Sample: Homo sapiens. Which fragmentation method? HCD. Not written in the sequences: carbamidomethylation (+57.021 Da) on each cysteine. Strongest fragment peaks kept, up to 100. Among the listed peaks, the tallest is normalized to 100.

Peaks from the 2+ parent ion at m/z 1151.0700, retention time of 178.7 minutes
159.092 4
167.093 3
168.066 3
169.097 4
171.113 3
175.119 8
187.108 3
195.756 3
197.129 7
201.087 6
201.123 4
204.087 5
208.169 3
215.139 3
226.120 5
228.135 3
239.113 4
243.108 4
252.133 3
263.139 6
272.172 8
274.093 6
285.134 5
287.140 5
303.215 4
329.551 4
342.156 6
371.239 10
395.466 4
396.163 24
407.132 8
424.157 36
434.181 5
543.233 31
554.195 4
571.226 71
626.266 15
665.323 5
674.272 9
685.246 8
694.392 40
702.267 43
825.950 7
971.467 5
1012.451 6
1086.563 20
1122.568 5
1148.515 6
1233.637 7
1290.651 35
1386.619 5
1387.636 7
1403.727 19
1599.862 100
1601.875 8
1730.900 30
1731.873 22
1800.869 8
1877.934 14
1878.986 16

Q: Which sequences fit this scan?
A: NDGHFMPVLGFGTYAPPEVPR
ID confidence: 90%
Alternatives: none

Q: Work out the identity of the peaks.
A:
mz,ion
169.10,internal-AP
171.11,internal-LG
175.12,y1
197.13,internal-PV
272.17,y2
285.13,internal-HF
342.16,internal-GHF
371.24,y3
396.16,a4
407.13,b4-17
424.16,b4
543.23,a5
554.20,b5-17
571.23,b5
674.27,a6
685.25,b6-17
694.39,y6
702.27,b6
1086.56,y10
1233.64,y11
1290.65,y12
1403.73,y13
1599.86,y15
1730.90,y16
1877.93,y17

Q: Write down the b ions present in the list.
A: b4, b5 and b6.

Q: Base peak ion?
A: m/z: 1599.862 | Ion: y15 | Description: the last 15 residues (PVLGFGTYAPPEVPR), charge 1+

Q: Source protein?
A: Aldo-keto reductase family 1 member C3 (AKR1C3, P42330), residues 11 to 31 (shared; other genes: 1).